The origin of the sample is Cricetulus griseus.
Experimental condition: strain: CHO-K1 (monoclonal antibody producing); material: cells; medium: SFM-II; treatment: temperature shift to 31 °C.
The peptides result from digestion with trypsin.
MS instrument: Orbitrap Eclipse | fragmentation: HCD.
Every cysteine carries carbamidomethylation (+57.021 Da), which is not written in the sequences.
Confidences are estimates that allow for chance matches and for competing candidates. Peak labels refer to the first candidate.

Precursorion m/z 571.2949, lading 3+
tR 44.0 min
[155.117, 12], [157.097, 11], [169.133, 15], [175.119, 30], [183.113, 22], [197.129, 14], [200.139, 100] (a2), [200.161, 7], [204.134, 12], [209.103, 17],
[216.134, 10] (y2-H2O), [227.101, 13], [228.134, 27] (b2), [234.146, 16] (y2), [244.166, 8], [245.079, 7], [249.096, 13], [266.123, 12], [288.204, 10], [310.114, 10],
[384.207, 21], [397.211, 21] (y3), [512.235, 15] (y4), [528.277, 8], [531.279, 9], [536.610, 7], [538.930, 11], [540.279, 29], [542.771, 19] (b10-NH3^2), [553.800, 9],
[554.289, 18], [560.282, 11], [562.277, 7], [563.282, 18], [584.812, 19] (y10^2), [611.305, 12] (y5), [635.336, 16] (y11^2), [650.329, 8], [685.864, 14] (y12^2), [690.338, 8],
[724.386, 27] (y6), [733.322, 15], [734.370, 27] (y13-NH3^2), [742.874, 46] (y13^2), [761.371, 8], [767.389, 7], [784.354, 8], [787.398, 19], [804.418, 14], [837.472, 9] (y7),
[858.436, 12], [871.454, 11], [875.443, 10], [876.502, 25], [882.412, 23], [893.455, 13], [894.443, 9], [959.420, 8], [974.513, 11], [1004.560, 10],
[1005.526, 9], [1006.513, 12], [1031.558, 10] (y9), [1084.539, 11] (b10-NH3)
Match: NLNTTHGHILVDYSK
Match confidence: confident
Lower-ranked matches: none
Molecular formula: C75H118N22O24 | Theoretical neutral mass: 1710.8689 Da | Error: -3.5 ppm | Matched intensity: 40% | Cleavages seen: 11 of 14 | From protein: Glucose-6-phosphate isomerase (GPI, P50309) | Position in protein: 43-57 | Termini: one end was not made by the enzyme